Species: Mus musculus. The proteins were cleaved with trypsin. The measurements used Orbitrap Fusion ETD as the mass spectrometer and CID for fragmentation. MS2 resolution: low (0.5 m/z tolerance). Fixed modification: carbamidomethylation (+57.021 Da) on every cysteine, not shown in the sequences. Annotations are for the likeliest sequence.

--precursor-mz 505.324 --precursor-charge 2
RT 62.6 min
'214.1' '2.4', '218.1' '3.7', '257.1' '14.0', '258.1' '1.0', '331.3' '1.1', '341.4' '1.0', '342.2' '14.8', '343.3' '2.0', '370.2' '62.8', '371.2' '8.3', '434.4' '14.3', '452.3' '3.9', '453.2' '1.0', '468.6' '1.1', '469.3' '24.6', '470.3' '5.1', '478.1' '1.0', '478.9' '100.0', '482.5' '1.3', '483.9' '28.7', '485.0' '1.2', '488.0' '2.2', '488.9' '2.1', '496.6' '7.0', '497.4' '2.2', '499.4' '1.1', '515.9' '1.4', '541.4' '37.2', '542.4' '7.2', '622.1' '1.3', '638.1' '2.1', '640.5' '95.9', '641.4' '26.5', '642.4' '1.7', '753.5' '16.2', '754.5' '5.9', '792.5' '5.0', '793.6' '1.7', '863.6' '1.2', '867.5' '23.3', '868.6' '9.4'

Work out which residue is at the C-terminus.
Lysine (K).

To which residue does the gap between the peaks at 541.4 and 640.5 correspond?
The observed gap, 99.1, agrees with the residue mass of valine (V), 99.1.

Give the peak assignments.
  218.1 y(2)
  541.4 y(5)
  640.5 y(6)
  753.5 y(7)
  867.5 y(8)
  434.4 y(8)^2+
  257.1 b(2)
  370.2 b(3)
  469.3 b(4)
  792.5 b(7)
  863.6 b(8)
  452.3 b(4)-17
  342.2 a(3)
  371.2 b(3) iso1
  453.2 b(4)-17 iso1
  470.3 b(4) iso1
  542.4 y(5) iso1
  641.4 y(6) iso1
  754.5 y(7) iso1
  793.6 b(7) iso1
  868.6 y(8) iso1

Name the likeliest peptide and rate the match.
- [+43.0058]-VNIVPLIAK (confidence 90%)